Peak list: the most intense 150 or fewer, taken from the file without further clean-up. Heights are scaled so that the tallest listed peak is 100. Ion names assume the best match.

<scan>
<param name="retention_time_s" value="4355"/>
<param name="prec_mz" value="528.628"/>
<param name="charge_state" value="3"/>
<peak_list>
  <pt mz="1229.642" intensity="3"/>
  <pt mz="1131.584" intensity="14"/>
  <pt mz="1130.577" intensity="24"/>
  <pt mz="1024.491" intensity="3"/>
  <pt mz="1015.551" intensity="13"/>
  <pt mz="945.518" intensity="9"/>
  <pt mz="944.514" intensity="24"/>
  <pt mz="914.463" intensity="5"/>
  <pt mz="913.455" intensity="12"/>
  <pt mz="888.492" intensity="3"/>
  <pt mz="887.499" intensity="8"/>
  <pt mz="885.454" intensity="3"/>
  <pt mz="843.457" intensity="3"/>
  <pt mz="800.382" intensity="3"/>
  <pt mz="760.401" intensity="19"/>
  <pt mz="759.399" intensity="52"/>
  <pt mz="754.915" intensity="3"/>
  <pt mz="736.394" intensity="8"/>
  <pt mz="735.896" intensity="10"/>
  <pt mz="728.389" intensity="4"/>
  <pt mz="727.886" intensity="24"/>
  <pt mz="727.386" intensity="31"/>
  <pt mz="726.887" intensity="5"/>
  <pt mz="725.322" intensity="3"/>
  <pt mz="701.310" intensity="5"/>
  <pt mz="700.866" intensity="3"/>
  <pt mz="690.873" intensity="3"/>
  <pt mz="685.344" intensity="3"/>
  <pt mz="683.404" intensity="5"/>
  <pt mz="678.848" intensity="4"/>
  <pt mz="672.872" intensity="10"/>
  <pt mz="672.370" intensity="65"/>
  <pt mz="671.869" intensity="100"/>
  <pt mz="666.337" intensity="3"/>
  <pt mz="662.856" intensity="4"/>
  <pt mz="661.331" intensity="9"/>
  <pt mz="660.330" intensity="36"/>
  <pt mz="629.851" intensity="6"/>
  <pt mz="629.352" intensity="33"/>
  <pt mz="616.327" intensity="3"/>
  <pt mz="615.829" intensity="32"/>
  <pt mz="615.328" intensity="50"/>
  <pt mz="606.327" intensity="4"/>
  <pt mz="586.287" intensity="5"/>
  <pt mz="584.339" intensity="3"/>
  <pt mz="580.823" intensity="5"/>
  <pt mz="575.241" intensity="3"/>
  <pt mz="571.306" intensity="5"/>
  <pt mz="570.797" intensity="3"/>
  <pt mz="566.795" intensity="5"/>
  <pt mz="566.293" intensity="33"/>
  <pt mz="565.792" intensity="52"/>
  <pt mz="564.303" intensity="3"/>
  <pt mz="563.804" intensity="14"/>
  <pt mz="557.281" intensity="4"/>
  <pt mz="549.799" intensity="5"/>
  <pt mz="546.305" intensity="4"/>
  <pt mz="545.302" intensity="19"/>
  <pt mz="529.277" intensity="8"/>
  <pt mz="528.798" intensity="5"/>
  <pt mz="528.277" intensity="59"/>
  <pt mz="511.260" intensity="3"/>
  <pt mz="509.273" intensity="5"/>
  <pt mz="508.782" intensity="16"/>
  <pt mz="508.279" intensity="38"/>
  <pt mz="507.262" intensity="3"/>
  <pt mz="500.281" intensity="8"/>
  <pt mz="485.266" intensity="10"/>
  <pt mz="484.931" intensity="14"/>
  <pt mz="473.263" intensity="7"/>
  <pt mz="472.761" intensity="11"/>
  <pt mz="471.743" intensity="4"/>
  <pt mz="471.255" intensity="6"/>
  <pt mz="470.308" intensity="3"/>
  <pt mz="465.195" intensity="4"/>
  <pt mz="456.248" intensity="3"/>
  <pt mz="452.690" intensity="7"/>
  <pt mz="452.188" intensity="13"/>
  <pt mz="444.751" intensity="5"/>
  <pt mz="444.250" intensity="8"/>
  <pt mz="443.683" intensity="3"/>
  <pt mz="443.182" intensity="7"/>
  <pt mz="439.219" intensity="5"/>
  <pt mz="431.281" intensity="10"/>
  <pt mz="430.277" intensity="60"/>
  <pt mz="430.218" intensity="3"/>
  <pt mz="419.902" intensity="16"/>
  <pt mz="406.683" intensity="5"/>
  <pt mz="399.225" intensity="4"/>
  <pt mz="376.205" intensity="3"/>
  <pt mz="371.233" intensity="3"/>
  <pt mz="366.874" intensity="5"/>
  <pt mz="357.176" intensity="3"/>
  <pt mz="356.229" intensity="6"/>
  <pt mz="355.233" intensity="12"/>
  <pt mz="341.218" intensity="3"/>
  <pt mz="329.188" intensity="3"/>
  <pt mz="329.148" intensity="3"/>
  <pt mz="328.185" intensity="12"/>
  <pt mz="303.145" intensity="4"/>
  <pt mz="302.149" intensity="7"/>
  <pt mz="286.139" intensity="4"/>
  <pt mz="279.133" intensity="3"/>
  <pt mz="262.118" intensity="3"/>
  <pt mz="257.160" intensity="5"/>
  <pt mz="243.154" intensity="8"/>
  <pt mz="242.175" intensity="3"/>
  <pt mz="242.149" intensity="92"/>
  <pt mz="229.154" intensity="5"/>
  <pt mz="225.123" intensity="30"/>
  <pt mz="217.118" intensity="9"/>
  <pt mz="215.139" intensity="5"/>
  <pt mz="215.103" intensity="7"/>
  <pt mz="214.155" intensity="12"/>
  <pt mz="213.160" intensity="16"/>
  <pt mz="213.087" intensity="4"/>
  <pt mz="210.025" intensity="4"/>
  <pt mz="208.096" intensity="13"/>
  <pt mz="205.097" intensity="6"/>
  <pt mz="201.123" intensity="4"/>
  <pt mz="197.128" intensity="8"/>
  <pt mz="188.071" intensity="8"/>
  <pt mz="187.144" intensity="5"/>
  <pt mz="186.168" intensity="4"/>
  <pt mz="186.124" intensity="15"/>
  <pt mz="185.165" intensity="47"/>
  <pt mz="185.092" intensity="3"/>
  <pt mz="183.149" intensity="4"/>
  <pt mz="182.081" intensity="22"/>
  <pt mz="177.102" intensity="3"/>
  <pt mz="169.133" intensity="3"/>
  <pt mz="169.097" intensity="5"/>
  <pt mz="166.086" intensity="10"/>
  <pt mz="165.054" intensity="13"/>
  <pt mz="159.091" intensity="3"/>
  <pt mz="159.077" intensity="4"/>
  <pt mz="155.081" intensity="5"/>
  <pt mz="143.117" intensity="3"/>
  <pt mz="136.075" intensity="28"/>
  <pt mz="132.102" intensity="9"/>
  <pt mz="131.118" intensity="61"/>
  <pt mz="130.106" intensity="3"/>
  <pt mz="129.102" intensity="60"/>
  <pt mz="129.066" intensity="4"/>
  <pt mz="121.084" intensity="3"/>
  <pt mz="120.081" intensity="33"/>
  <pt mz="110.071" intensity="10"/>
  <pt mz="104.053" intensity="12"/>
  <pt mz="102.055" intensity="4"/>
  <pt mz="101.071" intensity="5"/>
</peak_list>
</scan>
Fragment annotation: 671.869 [y_13 2+] | 242.149 [b_2] | 672.370 [y_13 2+ isotope] | 430.277 [y_4] | 565.792 [y_11 2+] | 759.399 [y_7] | 615.328 [y_12 2+] | 185.165 [int(LV-CO)] | 508.279 [y_10 2+] | 660.330 [y_6] | 566.293 [y_11 2+ isotope] | 615.829 [y_12 2+ isotope] | 727.386 [y_14-NH3 2+] | 225.123 [b_2-NH3] | 1130.577 [y_11] | 944.514 [y_9] | 727.886 [y_14-NH3 2+ isotope] | 760.401 [y_7 isotope] | 545.302 [y_5] | 508.782 [y_10 2+ isotope] | 213.160 [int(LV)] | 186.124 [int(GK)] | 1131.584 [y_11 isotope] | 1015.551 [y_10] | 328.185 [int(LVD)] | 214.155 [a_2] | 355.233 [b_3] | 472.761 [y_9 2+] | 431.281 [y_4 isotope] | 735.896 [y_14 2+] | 672.872 [y_13 2+ 2nd isotope] | 945.518 [y_9 isotope] | 661.331 [y_6 isotope] | 132.102 [y_1] | 243.154 [b_2 isotope] | 444.250 [y_8 2+] | 887.499 [y_8] | 736.394 [y_14 2+ isotope] | 215.103 [int(VD)] | 473.263 [y_9 2+ isotope] | 356.229 [int(AGKV)] | 257.160 [int(AGK)] | 726.887 [b_14 2+] | 444.751 [y_8 2+ isotope] | 101.071 [imm Q] | 566.795 [y_11 2+ 2nd isotope] | 399.225 [int(LVDA)] | 186.168 [int(LV-CO) isotope] | 286.139 [int(VDA)] | 606.327 [y_12-H2O 2+] | 546.305 [y_5 isotope] | 129.066 [int(AG)] | 557.281 [y_11-NH3 2+] | 728.389 [y_14-NH3 2+ 2nd isotope] | 1229.642 [y_12] | 616.327 [y_12 2+ 2nd isotope] | 341.218 [int(QLV)] | 456.248 [int(QLVD)] | 329.188 [int(LVD) isotope]
First choice: LQLVDAGKVDDARAL (prob. 99%)
Mods: none
Elemental formula: C68H118N20O23
Calculated monoisotopic mass: 1582.8679 Da
Share of listed intensity explained: 60%
Bonds covered: 12 of 14
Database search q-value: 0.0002
Protein match: Leucine-rich PPR motif-containing protein, mitochondrial (LRPPRC, P42704)
Protein's organism: Homo sapiens
Order not fixed by the main ion series: A12-A14

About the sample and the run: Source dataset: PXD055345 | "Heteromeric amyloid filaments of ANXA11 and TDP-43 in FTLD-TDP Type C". Sample: Homo sapiens. Sample details: material: prefrontal cortex, sarkosyl-insoluble filament extract; clinical group: FTLD-TDP type C; extract: sarkosyl-insoluble, chymotrypsin digest; fraction: 2. The enzyme used for digestion was chymotrypsin. Spectra were acquired by HCD fragmentation; the instrument was Q Exactive Plus.